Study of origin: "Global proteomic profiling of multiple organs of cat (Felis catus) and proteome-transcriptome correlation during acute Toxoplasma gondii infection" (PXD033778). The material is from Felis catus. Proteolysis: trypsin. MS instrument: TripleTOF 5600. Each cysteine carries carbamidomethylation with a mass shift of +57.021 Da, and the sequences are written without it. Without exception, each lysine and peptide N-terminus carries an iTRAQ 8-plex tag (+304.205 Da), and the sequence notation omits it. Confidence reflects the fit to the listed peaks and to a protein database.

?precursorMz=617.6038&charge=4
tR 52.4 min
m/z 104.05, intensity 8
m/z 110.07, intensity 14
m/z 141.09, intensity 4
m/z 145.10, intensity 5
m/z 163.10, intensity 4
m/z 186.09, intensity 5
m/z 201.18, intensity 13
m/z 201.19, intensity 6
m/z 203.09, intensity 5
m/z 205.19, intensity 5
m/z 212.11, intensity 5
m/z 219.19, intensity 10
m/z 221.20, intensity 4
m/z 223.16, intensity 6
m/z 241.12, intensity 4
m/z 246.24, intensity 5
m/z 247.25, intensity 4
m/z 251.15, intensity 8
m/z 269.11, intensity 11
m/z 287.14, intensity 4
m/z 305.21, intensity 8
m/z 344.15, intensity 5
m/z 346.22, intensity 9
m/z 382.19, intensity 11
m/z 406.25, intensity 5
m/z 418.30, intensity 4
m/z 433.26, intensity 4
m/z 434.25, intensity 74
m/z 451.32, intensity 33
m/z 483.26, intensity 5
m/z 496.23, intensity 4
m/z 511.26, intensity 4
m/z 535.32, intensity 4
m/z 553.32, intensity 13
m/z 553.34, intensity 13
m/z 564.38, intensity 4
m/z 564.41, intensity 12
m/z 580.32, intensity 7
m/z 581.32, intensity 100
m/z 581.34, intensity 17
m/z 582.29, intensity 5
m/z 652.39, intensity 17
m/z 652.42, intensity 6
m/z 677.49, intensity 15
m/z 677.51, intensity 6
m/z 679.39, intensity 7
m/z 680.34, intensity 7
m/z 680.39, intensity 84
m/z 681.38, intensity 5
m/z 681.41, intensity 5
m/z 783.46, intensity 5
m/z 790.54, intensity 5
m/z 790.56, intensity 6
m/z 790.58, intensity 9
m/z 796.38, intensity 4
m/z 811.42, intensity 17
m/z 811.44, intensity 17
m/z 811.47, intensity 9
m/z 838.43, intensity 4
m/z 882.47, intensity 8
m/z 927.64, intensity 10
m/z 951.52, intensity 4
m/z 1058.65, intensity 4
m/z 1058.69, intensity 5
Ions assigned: 451.32 (y1 +K); 564.41 (y2 +I); 677.49 (y3 +L); 790.58 (y4 +L); 927.64 (y5 +H); 1058.65 (y6 +M); 434.25 (b1 +E); 581.32 (b2 +F); 680.39 (b3 +V); 811.44 (b4 +M); 882.47 (b5 +A); 406.25 (a1); 553.34 (a2); 652.39 (a3); 203.09 (int(MA)); 223.16 (int(HL-CO)); 251.15 (int(HL)); 269.11 (int(MH)); 344.15 (int(GTAN)); 382.19 (int(IMH)); 104.05 (Imm-M); 110.07 (Imm-H); 305.21 (tag ion)
Candidate: EFVMAAGTANIMHLLIK
Est. probability: 0.99
Mods: only the fixed ones
Elemental formula: C98[13C]14H187N27[15N]2O28S2
Theoretical neutral mass: 2466.3952 Da
Mass error: -3.7 ppm
Backbone bonds with an ion: 11 of 16
Protein's organism: Felis catus
Measured neutral mass: 2466.386 Da